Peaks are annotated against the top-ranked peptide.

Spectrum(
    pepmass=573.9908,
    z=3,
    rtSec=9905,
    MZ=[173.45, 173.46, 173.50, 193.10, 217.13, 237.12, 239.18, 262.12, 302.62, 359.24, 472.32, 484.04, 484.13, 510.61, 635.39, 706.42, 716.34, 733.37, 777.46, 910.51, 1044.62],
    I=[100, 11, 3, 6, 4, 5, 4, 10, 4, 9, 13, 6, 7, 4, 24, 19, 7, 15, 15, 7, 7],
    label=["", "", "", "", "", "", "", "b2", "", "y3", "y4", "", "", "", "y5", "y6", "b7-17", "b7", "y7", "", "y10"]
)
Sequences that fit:
- FNPFGLGPLAAYILAR (confidence 0.99)
Modifications: none
Elemental formula: C84H126N20O19
Intensity explained: 42%
Cleavages seen: 8 of 15
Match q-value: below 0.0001
Source protein: Putative flagellar protein FliS (CLOSTASPAR_06221, C0DAB8)
Location: 275-290
Neutral mass: 1718.951 Da
Order not fixed by the main ion series: F1-N2, P3-L6, P8-L9, L14-R16

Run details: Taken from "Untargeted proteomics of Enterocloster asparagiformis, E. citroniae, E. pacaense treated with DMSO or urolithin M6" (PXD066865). Sample details: material: cell lysate; treatment: vehicle (DMSO); time: 4 h. The protease used was trypsin. The experiment used Orbitrap Fusion as its mass spectrometer.